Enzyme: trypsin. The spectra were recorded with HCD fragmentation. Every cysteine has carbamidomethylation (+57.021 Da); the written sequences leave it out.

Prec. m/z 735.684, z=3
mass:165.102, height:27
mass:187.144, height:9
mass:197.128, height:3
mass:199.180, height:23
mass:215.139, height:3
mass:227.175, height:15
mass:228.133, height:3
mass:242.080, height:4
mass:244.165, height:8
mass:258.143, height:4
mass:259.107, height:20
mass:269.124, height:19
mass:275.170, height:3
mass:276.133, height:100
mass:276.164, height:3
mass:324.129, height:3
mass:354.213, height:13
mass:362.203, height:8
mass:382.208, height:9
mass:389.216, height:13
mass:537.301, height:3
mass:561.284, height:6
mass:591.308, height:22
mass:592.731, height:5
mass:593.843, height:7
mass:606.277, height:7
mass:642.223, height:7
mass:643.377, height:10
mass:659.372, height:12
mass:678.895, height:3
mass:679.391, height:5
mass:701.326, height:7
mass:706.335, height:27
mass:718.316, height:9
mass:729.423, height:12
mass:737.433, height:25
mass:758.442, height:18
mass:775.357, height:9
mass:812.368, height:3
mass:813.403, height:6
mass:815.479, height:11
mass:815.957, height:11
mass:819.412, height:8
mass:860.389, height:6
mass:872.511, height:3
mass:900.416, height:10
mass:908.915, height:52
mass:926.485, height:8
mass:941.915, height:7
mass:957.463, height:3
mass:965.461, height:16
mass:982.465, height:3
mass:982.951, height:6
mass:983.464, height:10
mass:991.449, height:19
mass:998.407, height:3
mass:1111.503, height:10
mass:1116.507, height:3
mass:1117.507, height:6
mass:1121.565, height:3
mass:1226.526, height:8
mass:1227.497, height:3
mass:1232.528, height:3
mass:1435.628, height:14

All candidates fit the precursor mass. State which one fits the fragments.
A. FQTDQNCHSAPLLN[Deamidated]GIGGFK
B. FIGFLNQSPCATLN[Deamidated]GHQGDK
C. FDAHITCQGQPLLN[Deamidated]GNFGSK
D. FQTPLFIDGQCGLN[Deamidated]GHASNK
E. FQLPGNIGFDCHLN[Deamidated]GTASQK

E

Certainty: 0.99
Matched peaks: internal NI 228.133, y2-NH3 258.143, b2-NH3 259.107, internal PGN 269.124, y2 275.170, b2 276.133, y3 362.203, internal LPGN 382.208, b3 389.216, y6 591.308, y17^3 606.277, y7 706.335, y13^2 718.316, y8 819.412, y16^2 860.389, y17^2 908.915, y18^2 965.461, y10 1116.507, b11-NH3 1232.528, y13 1435.628